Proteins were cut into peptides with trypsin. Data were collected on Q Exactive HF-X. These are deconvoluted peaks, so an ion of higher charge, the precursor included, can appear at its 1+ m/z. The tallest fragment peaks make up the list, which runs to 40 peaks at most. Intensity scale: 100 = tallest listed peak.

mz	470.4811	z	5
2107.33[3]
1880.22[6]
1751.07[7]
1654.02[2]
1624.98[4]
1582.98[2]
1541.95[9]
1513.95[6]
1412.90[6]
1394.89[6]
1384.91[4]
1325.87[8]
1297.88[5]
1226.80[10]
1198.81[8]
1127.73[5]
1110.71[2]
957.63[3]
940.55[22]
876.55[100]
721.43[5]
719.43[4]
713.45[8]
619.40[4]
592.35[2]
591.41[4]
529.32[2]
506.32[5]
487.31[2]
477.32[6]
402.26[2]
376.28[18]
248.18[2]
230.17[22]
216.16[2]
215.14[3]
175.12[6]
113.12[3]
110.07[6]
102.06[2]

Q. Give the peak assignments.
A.
  102.06 immonium E
  230.17 whole tag
  376.28 y1
  477.32 y2
  592.35 y3
  713.45 b4
  1110.71 b6-17
  1127.73 b6
  1198.81 a7
  1226.80 b7
  1297.88 a8
  1325.87 b8
  1384.91 a9
  1394.89 b9-18
  1412.90 b9
  1513.95 a10
  1541.95 b10
  1624.98 b11-18

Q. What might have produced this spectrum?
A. [TMT6plex]-RIVDGK[TMT6plex]VVSETNDTK[TMT6plex]
Est. probability: 99%
Not ruled out: none

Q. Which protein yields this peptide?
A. Keratin, type I cytoskeletal 18 (KRT18, P05783), residues 412 to 426.

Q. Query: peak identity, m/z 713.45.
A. m/z 713.45: b4, the first 4 residues (RIVD), charge 1+.

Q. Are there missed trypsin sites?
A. 2 missed: after R1 and K6.

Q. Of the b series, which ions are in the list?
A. b4, b6, b7, b8, b9 and b10.